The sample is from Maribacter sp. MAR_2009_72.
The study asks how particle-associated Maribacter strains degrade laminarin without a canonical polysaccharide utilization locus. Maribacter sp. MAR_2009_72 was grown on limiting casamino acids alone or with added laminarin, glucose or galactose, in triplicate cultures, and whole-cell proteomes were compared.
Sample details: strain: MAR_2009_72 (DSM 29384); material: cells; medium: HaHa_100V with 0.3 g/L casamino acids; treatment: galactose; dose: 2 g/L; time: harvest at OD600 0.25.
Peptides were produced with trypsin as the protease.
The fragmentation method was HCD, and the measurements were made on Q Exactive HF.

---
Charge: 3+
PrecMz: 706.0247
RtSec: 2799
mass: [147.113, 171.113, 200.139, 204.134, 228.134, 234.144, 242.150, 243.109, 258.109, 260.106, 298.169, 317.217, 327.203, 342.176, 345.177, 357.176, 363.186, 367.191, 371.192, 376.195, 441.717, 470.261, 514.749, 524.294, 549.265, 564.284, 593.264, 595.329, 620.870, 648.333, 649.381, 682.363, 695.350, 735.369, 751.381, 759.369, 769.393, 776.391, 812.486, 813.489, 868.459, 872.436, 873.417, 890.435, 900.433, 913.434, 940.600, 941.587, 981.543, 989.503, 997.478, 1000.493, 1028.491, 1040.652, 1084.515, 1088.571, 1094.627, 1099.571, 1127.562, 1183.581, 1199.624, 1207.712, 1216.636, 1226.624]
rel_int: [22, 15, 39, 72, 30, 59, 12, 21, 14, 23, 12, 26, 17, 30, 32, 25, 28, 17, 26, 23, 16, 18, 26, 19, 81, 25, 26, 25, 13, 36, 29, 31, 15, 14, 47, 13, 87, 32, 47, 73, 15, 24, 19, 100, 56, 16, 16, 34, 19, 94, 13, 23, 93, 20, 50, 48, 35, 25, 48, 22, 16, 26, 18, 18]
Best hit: RVGPNASSMQVVNQVWESK
Confidence: confident
Next best: -
PTMs: none; Calculated monoisotopic mass: 2115.0531 Da; Precursor mass error: -0.4 ppm; Intensity explained: 64%; Cleavages seen: 14 of 18; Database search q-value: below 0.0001; Measured neutral mass: 2115.052 Da
Annotated peaks: 147.113: y1, 200.139: internal-QV-CO, 228.134: internal-QV, 234.144: y2, 243.109: internal-NQ, 260.106: internal-MQ, 298.169: b6++, 327.203: internal-QVV, 342.176: internal-VNQ, 345.177: y3-H2O, 363.186: y3, 376.195: b8-H2O++, 441.717: b9-H2O++, 514.749: b10++, 524.294: b5, 549.265: y4, 564.284: b11++, 595.329: b6, 648.333: y5, 682.363: b7, 751.381: b8-H2O, 759.369: y6-NH3, 769.393: b8, 776.391: y6, 872.436: a9, 890.435: y7, 900.433: b9, 989.503: y8, 1000.493: a10, 1028.491: b10, 1088.571: y9, 1099.571: a11, 1127.562: b11, 1216.636: y10, 1226.624: b12
Probable second peptide in the scan: IGAEVKPGDILIGK [z=2] - 171.113: b2, 204.134: y2, 242.150: b3, 317.217: y3, 371.192: b4, 470.261: b5, 812.486: y8